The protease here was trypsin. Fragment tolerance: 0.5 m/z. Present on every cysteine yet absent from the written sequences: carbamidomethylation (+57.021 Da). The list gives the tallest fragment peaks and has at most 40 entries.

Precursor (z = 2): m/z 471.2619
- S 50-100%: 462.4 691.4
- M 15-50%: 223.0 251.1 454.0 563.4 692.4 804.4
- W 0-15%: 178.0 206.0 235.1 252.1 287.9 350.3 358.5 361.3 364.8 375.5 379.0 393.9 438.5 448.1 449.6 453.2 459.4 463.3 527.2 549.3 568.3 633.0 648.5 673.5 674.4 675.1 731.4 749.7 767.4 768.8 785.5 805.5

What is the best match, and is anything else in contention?
HLQTSSLR - 0.99

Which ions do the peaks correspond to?
a2 223.0, b2 251.1, b3-H2O 361.3, b5-H2O 549.3, y5 563.4, y6-H2O 673.5, y6-NH3 674.4, y6 691.4, y6 M+1 692.4, b7 767.4, y7 804.4, y7 M+1 805.5

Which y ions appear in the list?
y5, y6 and y7.

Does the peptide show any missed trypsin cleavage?
There are none.

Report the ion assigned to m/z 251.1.
m/z 251.1 is labelled b2, which refers to the first 2 residues (HL), charge 1+.